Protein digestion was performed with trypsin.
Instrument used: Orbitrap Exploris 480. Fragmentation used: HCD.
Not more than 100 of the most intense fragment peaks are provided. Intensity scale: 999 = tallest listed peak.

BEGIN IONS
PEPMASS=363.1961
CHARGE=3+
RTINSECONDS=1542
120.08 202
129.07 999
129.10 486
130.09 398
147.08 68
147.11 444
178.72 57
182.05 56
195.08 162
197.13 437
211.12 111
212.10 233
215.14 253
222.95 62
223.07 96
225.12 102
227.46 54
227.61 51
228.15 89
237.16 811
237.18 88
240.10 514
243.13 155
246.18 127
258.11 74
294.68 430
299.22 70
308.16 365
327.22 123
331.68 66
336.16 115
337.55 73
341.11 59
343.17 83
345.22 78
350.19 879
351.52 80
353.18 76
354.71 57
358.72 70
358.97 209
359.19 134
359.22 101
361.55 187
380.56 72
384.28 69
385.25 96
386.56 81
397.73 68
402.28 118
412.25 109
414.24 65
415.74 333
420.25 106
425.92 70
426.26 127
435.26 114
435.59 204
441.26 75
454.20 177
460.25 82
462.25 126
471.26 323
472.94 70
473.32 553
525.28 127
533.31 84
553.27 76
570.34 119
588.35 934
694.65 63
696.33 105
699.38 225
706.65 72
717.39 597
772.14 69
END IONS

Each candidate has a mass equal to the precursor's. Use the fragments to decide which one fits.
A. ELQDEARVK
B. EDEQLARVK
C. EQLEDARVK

C. Tally of matched b and y ions: 8 for A, 5 for B and 11 for C.

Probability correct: 99%
What each peak is: y1-H2O (129.10), y1-NH3 (130.09), y1 (147.11), internal LE-CO (215.14), internal LE-H2O (225.12), internal AR (228.15), y4++ (237.16), b2-H2O (240.10), internal LE (243.13), y2 (246.18), b2 (258.11), y5++ (294.68), internal ARV (327.22), internal DAR (343.17), y6-H2O++ (350.19), b3-H2O (353.18), y6++ (359.19), y3-NH3 (385.25), y3 (402.28), y7++ (415.74), y8-NH3++ (471.26), y4 (473.32), y5-H2O (570.34), y5 (588.35), y6-H2O (699.38), y6 (717.39)